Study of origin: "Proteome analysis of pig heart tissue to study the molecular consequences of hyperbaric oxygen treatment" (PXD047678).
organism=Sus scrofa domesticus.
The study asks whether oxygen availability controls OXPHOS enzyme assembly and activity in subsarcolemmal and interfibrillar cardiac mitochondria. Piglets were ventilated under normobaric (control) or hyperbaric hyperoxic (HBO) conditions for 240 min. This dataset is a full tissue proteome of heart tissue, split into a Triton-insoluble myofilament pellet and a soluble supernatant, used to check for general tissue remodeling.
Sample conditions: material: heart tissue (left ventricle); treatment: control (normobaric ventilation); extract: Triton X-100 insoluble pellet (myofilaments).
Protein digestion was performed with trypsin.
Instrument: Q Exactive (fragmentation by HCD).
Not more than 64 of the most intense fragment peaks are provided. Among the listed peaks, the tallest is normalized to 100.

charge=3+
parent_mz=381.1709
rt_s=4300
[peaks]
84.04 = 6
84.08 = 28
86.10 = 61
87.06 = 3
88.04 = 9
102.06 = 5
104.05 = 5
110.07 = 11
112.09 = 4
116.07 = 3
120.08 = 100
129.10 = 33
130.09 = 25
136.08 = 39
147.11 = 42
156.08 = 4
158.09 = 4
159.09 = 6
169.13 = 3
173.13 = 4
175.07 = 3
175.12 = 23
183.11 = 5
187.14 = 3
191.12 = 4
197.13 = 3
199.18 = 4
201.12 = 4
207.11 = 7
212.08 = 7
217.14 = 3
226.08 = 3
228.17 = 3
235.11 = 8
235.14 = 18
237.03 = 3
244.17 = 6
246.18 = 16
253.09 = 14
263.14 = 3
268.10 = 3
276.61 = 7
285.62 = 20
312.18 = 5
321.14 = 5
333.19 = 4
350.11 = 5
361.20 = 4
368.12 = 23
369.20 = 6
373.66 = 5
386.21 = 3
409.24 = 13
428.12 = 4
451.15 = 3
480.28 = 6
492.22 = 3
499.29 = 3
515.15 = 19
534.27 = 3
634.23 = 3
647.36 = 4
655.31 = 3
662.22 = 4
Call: DHDM[+15.9949]FAYVK
Probability: 99%
Modified residues: oxidation on M4; Calculated mass: 1140.4910 Da; Mass error: -0.1 ppm; Explained intensity: 63%; Bond coverage: 7 of 8; Protein match: NADH dehydrogenase [ubiquinone] 1 subunit C2 (NDUFC2, A0A4X1UCN9); Protein positions: 89-97
Fragment annotation:
* 147.11 = y1
* 246.18 = y2
* 409.24 = y3
* 480.28 = y4
* 253.09 = b2
* 368.12 = b3
* 515.15 = b4
* 662.22 = b5
* 129.10 = y1-18
* 130.09 = y1-17
* 228.17 = y2-18
* 350.11 = b3-18
* 451.15 = b4-64
* 88.04 = a1
* 634.23 = a5
* 207.11 = internal AY-28
* 235.11 = internal AY
* 235.14 = internal YV-28
* 263.14 = internal YV
* 84.08 = imm. K-17
* 104.05 = imm. M
* 110.07 = imm. H
* 120.08 = imm. F
* 136.08 = imm. Y